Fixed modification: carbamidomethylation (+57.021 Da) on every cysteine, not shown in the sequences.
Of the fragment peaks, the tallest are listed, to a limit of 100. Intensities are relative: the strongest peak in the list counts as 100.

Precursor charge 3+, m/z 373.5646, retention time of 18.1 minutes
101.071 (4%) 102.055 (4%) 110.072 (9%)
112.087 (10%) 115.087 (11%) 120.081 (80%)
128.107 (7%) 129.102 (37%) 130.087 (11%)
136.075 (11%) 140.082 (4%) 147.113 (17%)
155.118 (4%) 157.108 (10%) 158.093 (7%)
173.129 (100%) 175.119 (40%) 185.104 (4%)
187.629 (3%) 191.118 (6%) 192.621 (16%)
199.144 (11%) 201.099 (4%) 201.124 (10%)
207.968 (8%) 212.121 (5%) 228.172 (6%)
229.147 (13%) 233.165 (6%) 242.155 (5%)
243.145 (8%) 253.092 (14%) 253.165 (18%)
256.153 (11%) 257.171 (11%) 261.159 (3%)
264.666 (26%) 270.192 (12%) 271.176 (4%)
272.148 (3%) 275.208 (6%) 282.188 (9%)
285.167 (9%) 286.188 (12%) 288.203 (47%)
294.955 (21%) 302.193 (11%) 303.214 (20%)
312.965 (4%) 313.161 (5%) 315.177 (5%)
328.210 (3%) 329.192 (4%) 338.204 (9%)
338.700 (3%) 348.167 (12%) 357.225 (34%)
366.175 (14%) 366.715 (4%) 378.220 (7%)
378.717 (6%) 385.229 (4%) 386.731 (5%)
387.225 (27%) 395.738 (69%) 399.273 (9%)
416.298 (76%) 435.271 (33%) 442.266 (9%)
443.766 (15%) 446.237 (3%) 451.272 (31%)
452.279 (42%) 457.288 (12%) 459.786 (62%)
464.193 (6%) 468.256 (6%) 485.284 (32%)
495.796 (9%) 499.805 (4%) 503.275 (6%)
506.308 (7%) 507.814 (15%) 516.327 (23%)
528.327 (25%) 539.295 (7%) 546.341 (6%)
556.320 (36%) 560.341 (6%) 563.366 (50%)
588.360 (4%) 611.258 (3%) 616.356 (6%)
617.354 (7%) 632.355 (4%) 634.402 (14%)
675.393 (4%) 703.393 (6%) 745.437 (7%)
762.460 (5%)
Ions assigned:
147.11,y(1)
303.21,y(2)
416.30,y(3)
563.37,y(4)
282.19,y(4)++
634.40,y(5)
762.46,y(6)
459.79,y(7)++
516.33,y(8)++
201.12,b(2)
357.23,b(3)
485.28,b(4)
243.15,b(4)++
556.32,b(5)
703.39,b(6)
129.10,y(1)-H2O
130.09,y(1)-NH3
286.19,y(2)-NH3
399.27,y(3)-NH3
546.34,y(4)-NH3
745.44,y(6)-NH3
451.27,y(7)-NH3++
507.81,y(8)-NH3++
468.26,b(4)-NH3
539.30,b(5)-NH3
173.13,a(2)
457.29,a(4)
528.33,a(5)
675.39,a(6)
233.17,int(FI-CO)
257.17,int(RQ-CO)
261.16,int(FI)
270.19,int(IR)
285.17,int(RQ)
503.28,int(RQAF)
101.07,Q immonium
112.09,R-NH3 immonium
120.08,F immonium
What it could be: {"SIRQAFIRK": "99%"}
Formula: C50H87N17O12 | Calculated mass: 1117.6720 Da | Precursor mass error: -0.0 ppm | Explained intensity: 55% | Bond coverage: 8 of 8 | Residues the ladder does not order: none

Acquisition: Fragmentation mode: HCD. Sample: chemically synthesised peptides.